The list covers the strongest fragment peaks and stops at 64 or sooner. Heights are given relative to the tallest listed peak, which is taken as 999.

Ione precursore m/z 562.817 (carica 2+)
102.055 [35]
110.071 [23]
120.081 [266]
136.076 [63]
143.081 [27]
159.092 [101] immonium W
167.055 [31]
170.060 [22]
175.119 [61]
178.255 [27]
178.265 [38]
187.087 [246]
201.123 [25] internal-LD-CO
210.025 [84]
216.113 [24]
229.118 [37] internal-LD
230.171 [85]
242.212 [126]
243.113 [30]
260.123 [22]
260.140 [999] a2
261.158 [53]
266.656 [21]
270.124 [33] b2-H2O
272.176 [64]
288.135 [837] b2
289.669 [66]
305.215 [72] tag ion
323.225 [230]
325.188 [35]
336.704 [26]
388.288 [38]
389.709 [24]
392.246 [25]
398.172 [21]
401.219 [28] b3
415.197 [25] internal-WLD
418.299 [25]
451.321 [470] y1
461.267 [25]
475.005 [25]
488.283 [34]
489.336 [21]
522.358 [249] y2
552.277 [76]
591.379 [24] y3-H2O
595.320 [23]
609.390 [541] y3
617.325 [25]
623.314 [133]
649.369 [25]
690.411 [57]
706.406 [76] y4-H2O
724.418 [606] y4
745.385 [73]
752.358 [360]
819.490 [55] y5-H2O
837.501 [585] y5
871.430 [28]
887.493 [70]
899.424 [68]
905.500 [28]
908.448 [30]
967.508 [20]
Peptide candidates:
#1 TWLDSAK(tmtpro): 0.99
Modifications: a TMTpro tag on K7
Calculated monoisotopic mass: 1123.6198 Da
Bonds covered: 5 of 6
Protein: Protein 4.1 (Epb41, P48193)
Measured neutral mass: 1123.619 Da

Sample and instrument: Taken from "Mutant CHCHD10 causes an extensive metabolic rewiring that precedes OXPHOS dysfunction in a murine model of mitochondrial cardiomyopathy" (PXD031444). The specimen is from Mus musculus. The proteins had been digested by trypsin. Instrument and fragmentation method: Orbitrap Fusion Lumos, HCD.